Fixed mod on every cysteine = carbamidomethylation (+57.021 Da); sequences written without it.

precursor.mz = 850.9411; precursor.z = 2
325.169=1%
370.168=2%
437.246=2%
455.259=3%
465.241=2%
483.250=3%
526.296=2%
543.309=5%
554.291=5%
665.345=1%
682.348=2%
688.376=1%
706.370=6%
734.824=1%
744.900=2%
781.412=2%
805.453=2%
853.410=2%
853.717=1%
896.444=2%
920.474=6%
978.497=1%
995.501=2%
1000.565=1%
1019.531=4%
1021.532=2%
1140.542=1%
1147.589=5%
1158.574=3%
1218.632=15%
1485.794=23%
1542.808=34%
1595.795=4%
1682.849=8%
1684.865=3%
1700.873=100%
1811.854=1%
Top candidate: SAGPGIAQVDVYPEAVK
P(correct): 0.99
Modified residues: none; Monoisotopic mass: 1699.8781 Da; Error: -6.1 ppm; Explained intensity: 89%; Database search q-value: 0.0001; Organism: Periconia digitata
Assigned peaks: 370.168 [b5]; 455.259 [a6]; 465.241 [b6-18]; 483.250 [b6]; 526.296 [y5-17]; 543.309 [y5]; 554.291 [b7]; 682.348 [b8]; 688.376 [y6-18]; 706.370 [y6]; 781.412 [b9]; 805.453 [y7]; 896.444 [b10]; 920.474 [y8]; 978.497 [b11-17]; 995.501 [b11]; 1019.531 [y9]; 1140.542 [b12-18]; 1147.589 [y10]; 1158.574 [b12]; 1218.632 [y11]; 1485.794 [y14]; 1542.808 [y15]; 1700.873 [prec]

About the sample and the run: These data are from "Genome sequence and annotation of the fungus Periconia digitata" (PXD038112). Sample source (organism): Periconia digitata. Experimental condition: strain: Y3 (CNCM I-4278); material: mycelium. Digestion of the proteins employed trypsin. Instrument for these spectra: timsTOF Pro.